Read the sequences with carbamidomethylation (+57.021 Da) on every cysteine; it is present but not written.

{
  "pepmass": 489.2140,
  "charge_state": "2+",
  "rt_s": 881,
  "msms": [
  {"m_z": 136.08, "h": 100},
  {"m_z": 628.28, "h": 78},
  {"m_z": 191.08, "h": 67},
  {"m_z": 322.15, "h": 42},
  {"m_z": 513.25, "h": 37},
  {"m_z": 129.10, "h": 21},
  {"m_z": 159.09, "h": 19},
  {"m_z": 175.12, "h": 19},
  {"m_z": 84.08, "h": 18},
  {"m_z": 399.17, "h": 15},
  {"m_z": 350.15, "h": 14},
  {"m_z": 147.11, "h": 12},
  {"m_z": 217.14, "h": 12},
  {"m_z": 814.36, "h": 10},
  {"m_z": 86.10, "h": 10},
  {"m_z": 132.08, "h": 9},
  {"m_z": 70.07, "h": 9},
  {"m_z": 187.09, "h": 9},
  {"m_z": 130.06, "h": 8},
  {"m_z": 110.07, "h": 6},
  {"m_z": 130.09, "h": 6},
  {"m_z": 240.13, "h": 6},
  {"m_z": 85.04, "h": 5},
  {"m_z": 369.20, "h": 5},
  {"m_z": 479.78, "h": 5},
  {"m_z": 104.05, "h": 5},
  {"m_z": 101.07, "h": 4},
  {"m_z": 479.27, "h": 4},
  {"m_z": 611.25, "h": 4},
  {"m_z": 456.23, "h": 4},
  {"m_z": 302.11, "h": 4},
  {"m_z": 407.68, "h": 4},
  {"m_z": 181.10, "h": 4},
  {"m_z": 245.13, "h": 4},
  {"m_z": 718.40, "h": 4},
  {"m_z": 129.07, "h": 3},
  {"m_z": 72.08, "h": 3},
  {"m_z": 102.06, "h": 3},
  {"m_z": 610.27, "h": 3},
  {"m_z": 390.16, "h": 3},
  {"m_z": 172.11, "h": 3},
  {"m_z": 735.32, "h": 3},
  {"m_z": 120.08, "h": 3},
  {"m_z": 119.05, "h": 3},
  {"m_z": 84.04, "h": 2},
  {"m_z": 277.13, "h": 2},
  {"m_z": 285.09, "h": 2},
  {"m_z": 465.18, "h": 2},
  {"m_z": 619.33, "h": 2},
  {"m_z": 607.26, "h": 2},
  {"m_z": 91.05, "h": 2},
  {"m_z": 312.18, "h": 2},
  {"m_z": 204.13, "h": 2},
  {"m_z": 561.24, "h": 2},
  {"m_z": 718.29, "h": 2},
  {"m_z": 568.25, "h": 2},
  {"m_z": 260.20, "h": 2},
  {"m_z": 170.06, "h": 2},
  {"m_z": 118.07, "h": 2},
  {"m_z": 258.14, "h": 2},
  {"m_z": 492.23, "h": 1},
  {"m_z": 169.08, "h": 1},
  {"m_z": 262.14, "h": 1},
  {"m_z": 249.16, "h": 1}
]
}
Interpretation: YWDGSGHR
Probability: 99%
Chemical formula: C43H56N14O13
Precursor error: -1.7 ppm
Share of listed intensity explained: 57%
Observed mass: 976.413 Da
Peaks accounted for: 136.08 -> Imm-Y, 628.28 -> y6, 322.15 -> a2, 513.25 -> y5, 159.09 -> Imm-W, 175.12 -> y1, 399.17 -> y7-17^2+, 350.15 -> b2, 814.36 -> y7, 110.07 -> Imm-H, 369.20 -> y3, 611.25 -> y6-17, 456.23 -> y4, 302.11 -> internal WD, 407.68 -> y7^2+, 610.27 -> y6-18, 465.18 -> b3, 312.18 -> y2

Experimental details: The material is from Homo sapiens. Peptide fragmentation: HCD.